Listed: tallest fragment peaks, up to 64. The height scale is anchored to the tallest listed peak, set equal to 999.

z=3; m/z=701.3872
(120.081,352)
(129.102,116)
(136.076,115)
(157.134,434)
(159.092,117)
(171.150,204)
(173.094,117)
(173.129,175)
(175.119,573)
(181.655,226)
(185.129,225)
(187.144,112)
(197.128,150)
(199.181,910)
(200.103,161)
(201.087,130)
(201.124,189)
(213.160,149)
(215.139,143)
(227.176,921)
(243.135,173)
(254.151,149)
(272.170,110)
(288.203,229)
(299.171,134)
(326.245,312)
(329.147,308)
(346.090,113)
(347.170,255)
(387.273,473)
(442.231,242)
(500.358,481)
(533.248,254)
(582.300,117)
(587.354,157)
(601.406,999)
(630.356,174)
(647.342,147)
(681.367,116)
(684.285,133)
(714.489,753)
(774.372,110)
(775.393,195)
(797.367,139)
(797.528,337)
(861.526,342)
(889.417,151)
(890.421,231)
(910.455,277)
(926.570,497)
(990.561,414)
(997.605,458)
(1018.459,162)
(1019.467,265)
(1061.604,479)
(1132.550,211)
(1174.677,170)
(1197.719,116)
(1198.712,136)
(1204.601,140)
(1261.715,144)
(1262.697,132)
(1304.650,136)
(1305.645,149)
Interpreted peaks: 175.119 = y1 +R; 288.203 = y2 +L; 387.273 = y3 +V; 500.358 = y4 +I; 601.406 = y5 +T; 714.489 = y6 +L; 861.526 = y7 +M(ox); 990.561 = y8 +E; 1061.604 = y9 +A; 1261.715 = y11 +SL; 227.176 = b2 +IL; 326.245 = b3 +V; 797.528 = y7-64; 926.570 = y8-64; 997.605 = y9-64; 1197.719 = y11-64; 910.455 = b9-18; 199.181 = a2; 173.094 = internal AE-28; 173.129 = internal SL-28; 187.144 = internal LT-28; 197.128 = internal LT-18; 201.087 = internal AE; 201.124 = internal SL; 213.160 = internal LV; 215.139 = internal LT; 346.090 = internal DDD; 1198.712 = y11-64 M+1
Leading candidate: ILVVDDDASLAEM(ox)LTIVLR (0.99)
PTMs: oxidation on M13; Molecular formula: C92H160N22O31S; Theoretical neutral mass: 2101.1341 Da; Cleavages seen: 12 of 18; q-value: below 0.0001; Protein match: DNA-binding response regulator MtrA (mtrA, P9WGM7); Position in protein: 8-26; Species: Mycobacterium tuberculosis; Observed mass: 2101.140 Da; Stretches of unproven order: V4-A8, S9-L10
Likely interfering peptide: ALNAGATVVTALEDQLWGDR (3+), giving 185.129 = b2; 299.171 = b3; 347.170 = y3; 533.248 = y4; 889.417 = y7; 1018.459 = y8

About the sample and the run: The sample comes from Mycobacterium tuberculosis H37Rv. Digestion: trypsin. The mass spectrometer used for acquisition was Orbitrap Eclipse.